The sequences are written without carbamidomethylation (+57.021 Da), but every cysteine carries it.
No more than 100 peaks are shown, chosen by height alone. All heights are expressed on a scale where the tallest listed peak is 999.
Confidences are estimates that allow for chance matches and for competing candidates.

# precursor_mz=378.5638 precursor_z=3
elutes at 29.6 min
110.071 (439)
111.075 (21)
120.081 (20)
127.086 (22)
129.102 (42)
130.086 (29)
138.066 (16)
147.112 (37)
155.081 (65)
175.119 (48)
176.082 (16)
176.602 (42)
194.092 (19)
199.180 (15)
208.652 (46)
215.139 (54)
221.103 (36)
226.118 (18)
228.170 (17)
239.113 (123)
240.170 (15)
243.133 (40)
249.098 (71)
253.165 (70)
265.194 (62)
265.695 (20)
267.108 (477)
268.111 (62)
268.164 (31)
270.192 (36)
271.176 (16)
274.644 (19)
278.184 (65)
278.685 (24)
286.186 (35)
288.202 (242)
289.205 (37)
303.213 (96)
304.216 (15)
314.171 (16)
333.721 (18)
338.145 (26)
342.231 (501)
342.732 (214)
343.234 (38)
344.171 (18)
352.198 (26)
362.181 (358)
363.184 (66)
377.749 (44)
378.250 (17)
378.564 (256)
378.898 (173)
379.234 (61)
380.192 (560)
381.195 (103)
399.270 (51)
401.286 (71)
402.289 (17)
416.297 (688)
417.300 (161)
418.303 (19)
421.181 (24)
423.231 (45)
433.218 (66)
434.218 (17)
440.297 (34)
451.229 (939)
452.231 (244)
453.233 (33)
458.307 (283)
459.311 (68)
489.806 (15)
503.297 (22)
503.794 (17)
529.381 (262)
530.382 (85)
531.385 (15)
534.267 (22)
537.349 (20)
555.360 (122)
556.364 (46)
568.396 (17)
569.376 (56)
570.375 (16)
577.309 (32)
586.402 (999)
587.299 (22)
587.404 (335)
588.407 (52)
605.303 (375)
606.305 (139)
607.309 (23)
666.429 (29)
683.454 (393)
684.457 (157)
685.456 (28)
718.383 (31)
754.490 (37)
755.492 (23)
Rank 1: HEIAPGIIRK
Certainty: secure, 99%
PTMs: none | Elemental formula: C51H88N16O13 | Bond coverage: 8 of 9 | From protein: Carbohydrate sulfotransferase 10 (CHST10, O43529) | Precursor neutral mass: 1132.670 Da
Identified fragments:
586.402: y5
451.229: b4
416.297: y3
380.192: b3
342.231: y6^2+
267.108: b2
110.071: immonium H
683.454: y6
605.303: b6
362.181: b3-H2O
587.404: y5 isotope
529.381: y4
378.564: parent^3+
452.231: b4 isotope
342.732: y6^2+ isotope
378.898: parent^3+ isotope
417.300: y3 isotope
684.457: y6 isotope
606.305: b6 isotope
239.113: a2
381.195: b3 isotope
303.213: y2
530.382: y4 isotope
249.098: b2-H2O
363.184: b3-H2O isotope
433.218: b4-H2O
155.081: internal-PG
268.111: b2 isotope
265.194: y4^2+
379.234: parent^3+ 2nd isotope
569.376: y5-NH3
215.139: internal-EI-CO
588.407: y5 2nd isotope
399.270: y3-NH3
208.652: y3^2+
423.231: a4
129.102: y1-H2O
243.133: internal-EI
343.234: y6^2+ 2nd isotope
147.112: y1
754.490: y7
270.192: internal-IR
286.186: y2-NH3
440.297: internal-GIIR
453.233: b4 2nd isotope
577.309: a6
268.164: internal-PGI
718.383: b7
130.086: y1-NH3
666.429: y6-NH3
685.456: y6 2nd isotope
352.198: a3
755.492: y7 isotope
607.309: b6 2nd isotope
127.086: internal-PG-CO
111.075: immonium H isotope
537.349: internal-PGIIR
265.695: y4^2+ isotope
274.644: b5^2+
418.303: y3 2nd isotope
333.721: y6-NH3^2+
226.118: b4^2+
434.218: b4-H2O isotope
314.171: internal-EIA
570.375: y5-NH3 isotope
304.216: y2 isotope
489.806: y9-H2O^2+
531.385: y4 2nd isotope

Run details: Organism: Homo sapiens. The digest was prepared with trypsin. Fragmentation type: HCD.